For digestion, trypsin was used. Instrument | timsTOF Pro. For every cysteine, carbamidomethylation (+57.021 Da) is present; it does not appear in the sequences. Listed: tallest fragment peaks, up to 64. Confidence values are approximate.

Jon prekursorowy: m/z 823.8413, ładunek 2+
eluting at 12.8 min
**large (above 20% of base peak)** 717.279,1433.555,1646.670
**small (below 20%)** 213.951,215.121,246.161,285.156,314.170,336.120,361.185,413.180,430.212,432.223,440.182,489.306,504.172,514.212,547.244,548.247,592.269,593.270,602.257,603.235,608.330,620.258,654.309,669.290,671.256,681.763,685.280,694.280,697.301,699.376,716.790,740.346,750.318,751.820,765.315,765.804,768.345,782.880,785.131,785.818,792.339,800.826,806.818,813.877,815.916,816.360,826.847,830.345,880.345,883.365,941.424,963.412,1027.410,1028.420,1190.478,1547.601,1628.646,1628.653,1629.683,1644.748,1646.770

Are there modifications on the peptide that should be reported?
Yes, it is modified: deamidation on N4 and oxidation on M10.

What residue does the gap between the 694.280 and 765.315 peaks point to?
The match is alanine (A): gap 71.035, residue mass 71.037.

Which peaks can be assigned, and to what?
246.161  y2 +AR
361.185  y3 +D
432.223  y4 +A
547.244  y5 +D
694.280  y6 +M[+15.9949]
765.315  y7 +A
880.345  y8 +D
1027.410  y9 +F
514.212  y9 2+
1190.478  y10 +Y
681.763  y12 2+ +N[+0.9840]G
1433.555  y13 +A
717.279  y13 2+
1547.601  y14 +N
285.156  b3 +VNA
620.258  b6 +N[+0.9840]GY
963.412  y9-CH4SO
685.280  y13-CH4SO 2+
765.804  y14-NH3 2+
440.182  b5-NH3
602.257  b6-H2O
603.235  b6-NH3
750.318  b7-NH3
592.269  a6
1646.670  p
336.120  int(N[+0.9840]GY)
1028.420  y9 iso1

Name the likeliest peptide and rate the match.
VNAN[+0.9840]GYFDAM[+15.9949]DADAR - good, 95%

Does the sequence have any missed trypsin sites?
Missed cleavages: none.

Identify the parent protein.
Peptidase S15 (Amuc_1801, B2UN08), residues 198 to 212.

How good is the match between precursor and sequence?
Calculation gives m/z 823.8412, hence an error of +0.1 ppm.